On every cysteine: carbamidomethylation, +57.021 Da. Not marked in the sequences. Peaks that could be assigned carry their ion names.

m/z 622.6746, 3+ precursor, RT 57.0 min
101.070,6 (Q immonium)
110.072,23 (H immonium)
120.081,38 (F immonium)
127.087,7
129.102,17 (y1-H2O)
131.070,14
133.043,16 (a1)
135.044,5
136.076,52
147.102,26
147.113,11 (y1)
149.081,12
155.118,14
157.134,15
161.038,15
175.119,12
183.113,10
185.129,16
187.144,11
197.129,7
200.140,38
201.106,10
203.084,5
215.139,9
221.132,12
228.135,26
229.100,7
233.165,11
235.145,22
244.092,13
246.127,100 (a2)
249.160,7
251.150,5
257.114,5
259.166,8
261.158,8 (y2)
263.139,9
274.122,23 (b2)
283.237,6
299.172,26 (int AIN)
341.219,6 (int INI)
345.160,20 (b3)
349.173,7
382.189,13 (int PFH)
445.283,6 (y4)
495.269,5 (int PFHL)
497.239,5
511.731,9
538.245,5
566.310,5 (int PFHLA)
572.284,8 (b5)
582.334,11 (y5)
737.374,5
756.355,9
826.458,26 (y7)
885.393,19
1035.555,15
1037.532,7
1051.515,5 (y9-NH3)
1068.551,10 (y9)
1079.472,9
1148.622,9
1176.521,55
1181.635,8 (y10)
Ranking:
#1 CIAINILNQPFHLANK, almost certain, 99%
Calculated mass: 1864.9982 Da | Intensity explained: 41% | Measured neutral mass: 1865.002 Da
Likely interfering peptide: ITFLDTPGHEAFTMMR (3+), giving 175.119 (y1), 215.139 (b2), 538.245 (y4), 756.355 (y6), 885.393 (y7), 1079.472 (y9)

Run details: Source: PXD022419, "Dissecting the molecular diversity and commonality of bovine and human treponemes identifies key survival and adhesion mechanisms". Sample details: organism: Treponema pedis; material: cell pellet. The proteins had been digested by trypsin. Spectrometer: Q Exactive.